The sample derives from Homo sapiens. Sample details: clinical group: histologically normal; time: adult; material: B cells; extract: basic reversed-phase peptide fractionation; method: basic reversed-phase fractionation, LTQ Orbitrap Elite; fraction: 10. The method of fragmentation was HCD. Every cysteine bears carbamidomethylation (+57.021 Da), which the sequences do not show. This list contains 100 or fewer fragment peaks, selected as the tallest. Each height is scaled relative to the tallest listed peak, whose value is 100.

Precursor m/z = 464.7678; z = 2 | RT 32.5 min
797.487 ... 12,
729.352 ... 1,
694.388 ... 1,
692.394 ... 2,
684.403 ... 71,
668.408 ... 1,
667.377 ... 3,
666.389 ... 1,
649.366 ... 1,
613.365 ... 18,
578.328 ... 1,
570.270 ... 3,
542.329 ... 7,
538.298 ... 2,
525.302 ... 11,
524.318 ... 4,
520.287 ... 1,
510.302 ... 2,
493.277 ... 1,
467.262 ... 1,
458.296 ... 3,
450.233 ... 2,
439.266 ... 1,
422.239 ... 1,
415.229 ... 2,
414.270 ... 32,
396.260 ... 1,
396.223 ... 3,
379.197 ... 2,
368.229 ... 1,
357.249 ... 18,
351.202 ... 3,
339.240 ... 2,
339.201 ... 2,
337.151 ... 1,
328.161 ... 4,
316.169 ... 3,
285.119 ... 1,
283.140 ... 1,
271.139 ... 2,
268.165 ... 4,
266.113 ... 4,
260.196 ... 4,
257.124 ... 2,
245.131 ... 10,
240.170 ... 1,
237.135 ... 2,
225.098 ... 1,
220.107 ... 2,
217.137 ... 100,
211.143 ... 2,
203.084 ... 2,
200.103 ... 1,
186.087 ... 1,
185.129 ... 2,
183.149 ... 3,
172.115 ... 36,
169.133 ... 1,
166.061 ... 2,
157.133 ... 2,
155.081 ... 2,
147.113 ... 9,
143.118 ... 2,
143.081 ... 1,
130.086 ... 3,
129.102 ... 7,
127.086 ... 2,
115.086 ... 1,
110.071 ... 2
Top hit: MIAAQGPLK
Match probability: 0.99
Mods: none
Monoisotopic mass: 927.5212 Da
Intensity explained: 78%
Backbone bonds with an ion: 8 of 8
Source protein: Receptor-type tyrosine-protein phosphatase C (PTPRC, P08575)
Taxon: Homo sapiens
Measured neutral mass: 927.521 Da
Ion assignments: {"AA-CO internal": 115.09, "GP-CO internal": 127.09, "y1-H2O": 129.10, "y1-NH3": 130.09, "AA internal": 143.08, "y1": 147.11, "GP internal": 155.08, "IA-CO internal": 157.13, "PL-CO internal": 183.15, "IA internal": 185.13, "QG internal": 186.09, "AQ internal": 200.10, "PL internal": 211.14, "a2": 217.14, "b2": 245.13, "AQG internal": 257.12, "y2": 260.20, "GPL internal": 268.17, "AAQ internal": 271.14, "QGP internal": 283.14, "b3": 316.17, "AAQG internal": 328.16, "y3-H2O": 339.24, "y3": 357.25, "QGPL internal": 396.22, "y4-H2O": 396.26, "y4": 414.27, "y5-NH3": 525.30, "y5": 542.33, "y6": 613.37, "y7-NH3": 667.38, "y7": 684.40, "y8": 797.49}